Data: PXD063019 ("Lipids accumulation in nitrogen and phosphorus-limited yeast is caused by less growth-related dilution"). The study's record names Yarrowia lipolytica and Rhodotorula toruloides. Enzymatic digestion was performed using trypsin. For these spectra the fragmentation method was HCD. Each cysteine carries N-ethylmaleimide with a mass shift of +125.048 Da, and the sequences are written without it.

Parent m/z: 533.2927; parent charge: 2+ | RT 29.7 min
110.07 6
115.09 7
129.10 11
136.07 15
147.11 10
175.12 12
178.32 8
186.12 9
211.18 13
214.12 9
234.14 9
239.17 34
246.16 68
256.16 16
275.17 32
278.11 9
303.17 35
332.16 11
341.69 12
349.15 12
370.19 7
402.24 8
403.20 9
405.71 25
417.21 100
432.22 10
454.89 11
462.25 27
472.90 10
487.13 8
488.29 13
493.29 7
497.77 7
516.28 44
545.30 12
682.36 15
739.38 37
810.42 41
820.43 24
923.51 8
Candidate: AAIAGHLADAR - very high, 99%
Formula: C45H76N16O14; Theoretical neutral mass: 1064.5727 Da; Bond coverage: 9 of 10; Observed mass: 1064.571 Da; Order not fixed by the main ion series: A8-D9
Ion assignments:
110.07 6 H immonium
115.09 7 a2
129.10 11 unassigned
136.07 15 unassigned
147.11 10 unassigned
175.12 12 y1
178.32 8 unassigned
186.12 9 unassigned
211.18 13 unassigned
214.12 9 unassigned
234.14 9 unassigned
239.17 34 unassigned
246.16 68 y2
256.16 16 b3
275.17 32 unassigned
278.11 9 unassigned
303.17 35 unassigned
332.16 11 unassigned
341.69 12 y6 2+
349.15 12 unassigned
370.19 7 y7 2+
402.24 8 unassigned
403.20 9 unassigned
405.71 25 y8 2+
417.21 100 unassigned
432.22 10 y4
454.89 11 unassigned
462.25 27 y9 2+
472.90 10 unassigned
487.13 8 unassigned
488.29 13 unassigned
493.29 7 unassigned
497.77 7 y10 2+
516.28 44 unassigned
545.30 12 y5
682.36 15 y6
739.38 37 y7
810.42 41 y8
820.43 24 b9
923.51 8 y9